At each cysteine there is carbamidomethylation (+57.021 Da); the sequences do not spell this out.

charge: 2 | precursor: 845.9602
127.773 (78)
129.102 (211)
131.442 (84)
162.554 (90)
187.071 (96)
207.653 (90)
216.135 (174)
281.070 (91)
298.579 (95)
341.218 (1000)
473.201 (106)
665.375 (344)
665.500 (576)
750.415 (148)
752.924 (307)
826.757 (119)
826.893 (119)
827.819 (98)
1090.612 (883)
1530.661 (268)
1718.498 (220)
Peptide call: ADAQSKPSTKPPAAPPK
Confidence: highly likely
Mods: none
Formula: C74H123N21O24
Theoretical neutral mass: 1689.9050 Da
Bond coverage: 4 of 16
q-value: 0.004
Fragment assignments:
129.102,y(1)-H2O
187.071,b(2)
216.135,internal SK
341.218,y(3)
473.201,b(5)
752.924,y(15)(2+)
1090.612,y(11)

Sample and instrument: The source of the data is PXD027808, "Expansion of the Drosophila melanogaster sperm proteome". The biological material was derived from Drosophila melanogaster. Conditions of this sample: strain: w1118; material: sperm from seminal vesicles; time: 7 days old; medium: cornmeal medium. The proteins had been digested by trypsin. Note that the instrument was Q Exactive.